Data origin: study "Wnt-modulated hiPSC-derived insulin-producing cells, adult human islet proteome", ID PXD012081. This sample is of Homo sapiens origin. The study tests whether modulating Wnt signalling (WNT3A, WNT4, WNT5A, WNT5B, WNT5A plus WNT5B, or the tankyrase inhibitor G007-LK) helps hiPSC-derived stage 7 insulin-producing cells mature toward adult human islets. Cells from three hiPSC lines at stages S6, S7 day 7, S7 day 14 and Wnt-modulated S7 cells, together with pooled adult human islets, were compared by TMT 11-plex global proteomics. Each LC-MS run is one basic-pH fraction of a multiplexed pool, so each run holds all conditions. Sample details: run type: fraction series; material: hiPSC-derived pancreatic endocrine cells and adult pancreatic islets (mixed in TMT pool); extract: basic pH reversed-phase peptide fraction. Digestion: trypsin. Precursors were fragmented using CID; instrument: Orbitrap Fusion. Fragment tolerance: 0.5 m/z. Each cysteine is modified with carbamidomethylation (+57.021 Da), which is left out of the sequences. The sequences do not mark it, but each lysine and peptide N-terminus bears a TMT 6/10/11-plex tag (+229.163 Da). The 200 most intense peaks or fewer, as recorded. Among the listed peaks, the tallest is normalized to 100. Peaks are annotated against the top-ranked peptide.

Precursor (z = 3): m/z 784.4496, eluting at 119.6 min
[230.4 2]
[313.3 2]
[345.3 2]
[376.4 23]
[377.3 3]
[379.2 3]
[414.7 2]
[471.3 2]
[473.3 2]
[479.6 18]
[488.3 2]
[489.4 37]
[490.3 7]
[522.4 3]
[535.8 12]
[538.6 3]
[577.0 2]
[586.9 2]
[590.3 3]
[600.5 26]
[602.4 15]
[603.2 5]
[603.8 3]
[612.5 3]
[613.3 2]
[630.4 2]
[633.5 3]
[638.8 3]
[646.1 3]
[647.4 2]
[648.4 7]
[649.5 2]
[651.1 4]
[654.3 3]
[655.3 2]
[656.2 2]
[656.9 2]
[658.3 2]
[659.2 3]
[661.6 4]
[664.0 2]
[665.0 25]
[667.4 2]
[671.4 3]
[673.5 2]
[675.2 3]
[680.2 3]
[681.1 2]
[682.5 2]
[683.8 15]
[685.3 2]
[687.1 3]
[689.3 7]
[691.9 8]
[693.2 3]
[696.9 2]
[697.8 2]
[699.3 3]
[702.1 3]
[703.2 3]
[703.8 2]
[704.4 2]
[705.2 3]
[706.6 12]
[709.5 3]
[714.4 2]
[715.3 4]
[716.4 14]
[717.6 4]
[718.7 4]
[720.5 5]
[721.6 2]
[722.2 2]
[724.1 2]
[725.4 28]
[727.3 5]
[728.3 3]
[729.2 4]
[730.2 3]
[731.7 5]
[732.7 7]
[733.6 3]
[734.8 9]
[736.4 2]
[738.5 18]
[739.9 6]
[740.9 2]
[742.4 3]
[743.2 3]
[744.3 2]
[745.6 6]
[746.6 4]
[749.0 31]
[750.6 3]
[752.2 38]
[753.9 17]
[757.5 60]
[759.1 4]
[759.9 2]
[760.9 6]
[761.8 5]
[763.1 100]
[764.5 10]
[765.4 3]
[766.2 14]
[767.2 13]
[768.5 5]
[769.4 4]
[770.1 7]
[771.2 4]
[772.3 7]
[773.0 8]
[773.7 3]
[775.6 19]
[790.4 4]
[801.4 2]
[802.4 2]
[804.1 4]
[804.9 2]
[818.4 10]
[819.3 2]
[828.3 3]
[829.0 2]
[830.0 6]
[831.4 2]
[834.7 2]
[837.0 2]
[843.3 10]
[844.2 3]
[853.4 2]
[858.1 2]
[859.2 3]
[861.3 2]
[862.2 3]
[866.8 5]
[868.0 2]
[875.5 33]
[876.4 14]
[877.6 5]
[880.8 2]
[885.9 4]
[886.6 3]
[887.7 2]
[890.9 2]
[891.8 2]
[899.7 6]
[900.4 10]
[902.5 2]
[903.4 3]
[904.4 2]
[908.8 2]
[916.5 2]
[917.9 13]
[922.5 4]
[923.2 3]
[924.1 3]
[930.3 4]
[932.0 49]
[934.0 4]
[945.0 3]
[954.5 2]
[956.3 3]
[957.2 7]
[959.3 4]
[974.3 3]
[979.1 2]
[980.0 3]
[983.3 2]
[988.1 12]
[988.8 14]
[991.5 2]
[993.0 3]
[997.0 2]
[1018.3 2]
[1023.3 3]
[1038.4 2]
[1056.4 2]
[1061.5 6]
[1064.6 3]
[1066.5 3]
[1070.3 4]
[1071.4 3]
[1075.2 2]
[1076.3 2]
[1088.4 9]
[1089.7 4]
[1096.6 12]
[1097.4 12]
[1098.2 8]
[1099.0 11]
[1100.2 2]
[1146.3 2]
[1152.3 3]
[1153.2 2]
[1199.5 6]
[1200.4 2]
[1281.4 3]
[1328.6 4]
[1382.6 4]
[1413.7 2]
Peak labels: y1 = 376.4; y2 = 489.4; y3 = 602.4; y4 = 716.4; b3 = 757.5; b5++ = 479.6; b6++ = 535.8; b7++ = 600.5; b8++ = 665.0; b9++ = 738.5; b10++ = 818.4; b11++ = 875.5; b12++ = 932.0; b13++ = 988.8; y1 M+1 = 377.3; y2 M+1 = 490.3; y3 M+1 = 603.2; y4 M+1 = 717.6
Matches: {"KAVAEIEEM(ox)CNILK": "99%"}
Calculated mass: 2350.3209 Da; Protein match: Glycine amidinotransferase, mitochondrial (GATM, P50440); Location: 122-135; Species: Homo sapiens